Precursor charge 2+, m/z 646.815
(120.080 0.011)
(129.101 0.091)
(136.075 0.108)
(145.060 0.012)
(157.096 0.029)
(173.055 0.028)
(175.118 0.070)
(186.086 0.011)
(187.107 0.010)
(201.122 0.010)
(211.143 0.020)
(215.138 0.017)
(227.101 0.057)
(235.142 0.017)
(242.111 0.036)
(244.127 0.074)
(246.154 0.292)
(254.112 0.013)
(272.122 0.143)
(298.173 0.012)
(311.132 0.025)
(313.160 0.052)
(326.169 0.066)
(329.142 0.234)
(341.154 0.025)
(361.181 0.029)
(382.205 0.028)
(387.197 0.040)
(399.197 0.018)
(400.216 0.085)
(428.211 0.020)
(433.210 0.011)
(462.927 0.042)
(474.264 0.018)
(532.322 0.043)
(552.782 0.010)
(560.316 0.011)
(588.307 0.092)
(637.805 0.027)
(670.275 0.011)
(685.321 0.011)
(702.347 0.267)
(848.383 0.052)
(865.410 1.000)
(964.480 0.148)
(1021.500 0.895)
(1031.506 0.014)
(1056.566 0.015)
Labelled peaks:
129.10: internal GV-CO
136.08: imm Y
145.06: a2
157.10: internal GV
173.06: b2
175.12: y1
244.13: a3
246.15: y2
254.11: b3-H2O
272.12: b3
311.13: b4-H2O
329.14: b4
361.18: y3
400.22: a5
428.21: b5
433.21: y7^2
474.26: y4
588.31: y5
637.81: precursor-H2O^2
685.32: y6-NH3
702.35: y6
848.38: y7-NH3
865.41: y7
964.48: y8
1021.50: y9
Candidates, best first:
* DGVGVYNNLDAR (0.99)
Mods: none
Precursor neutral mass: 1291.615 Da

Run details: The specimen is from Arabidopsis thaliana. Enzyme: trypsin. Spectrometer: Q Exactive. Multiply charged fragments may be listed at their singly charged m/z, since the data were charge-deconvoluted.